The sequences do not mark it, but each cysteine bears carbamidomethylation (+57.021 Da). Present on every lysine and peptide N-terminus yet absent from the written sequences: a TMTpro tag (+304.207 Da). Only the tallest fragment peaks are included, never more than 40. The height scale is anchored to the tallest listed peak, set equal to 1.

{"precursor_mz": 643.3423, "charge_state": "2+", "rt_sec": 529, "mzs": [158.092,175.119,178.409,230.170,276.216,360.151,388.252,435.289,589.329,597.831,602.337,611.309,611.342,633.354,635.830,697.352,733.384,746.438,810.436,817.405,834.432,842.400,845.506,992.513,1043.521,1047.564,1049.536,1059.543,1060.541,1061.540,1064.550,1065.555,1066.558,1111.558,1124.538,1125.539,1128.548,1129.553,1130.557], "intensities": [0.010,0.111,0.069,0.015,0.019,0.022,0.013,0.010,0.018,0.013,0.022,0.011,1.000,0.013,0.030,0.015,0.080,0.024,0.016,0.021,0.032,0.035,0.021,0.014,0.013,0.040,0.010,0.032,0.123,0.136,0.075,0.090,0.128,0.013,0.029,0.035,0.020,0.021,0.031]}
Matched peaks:
* 158.092 = y1-NH3
* 175.119 = y1
* 360.151 = y3-NH3
* 589.329 = y5
* 611.342 = parent-CH4SO 2+
* 633.354 = b4-CH4SO
* 697.352 = b4
* 733.384 = y7
* 746.438 = b5-CH4SO
* 810.436 = b5
* 817.405 = y8-NH3
* 834.432 = y8
* 845.506 = b6-CH4SO
* 1047.564 = b8-CH4SO
* 1111.558 = b8
Top candidate: M(+15.99)TGSLVSDR, 0.90
Chemical formula: C46[13C]7H93N13[15N]2O19S | Error: +2.5 ppm | Bond coverage: 5 of 8 | Source protein: Histone acetyltransferase KAT5 (KAT5, Q92993) | Residues the ladder does not order: G3-S4, V6-D8

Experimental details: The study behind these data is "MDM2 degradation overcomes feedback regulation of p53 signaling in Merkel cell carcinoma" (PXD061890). The sample comes from Homo sapiens. The sample was digested using trypsin. Which instrument and fragmentation? Orbitrap Fusion Lumos and HCD.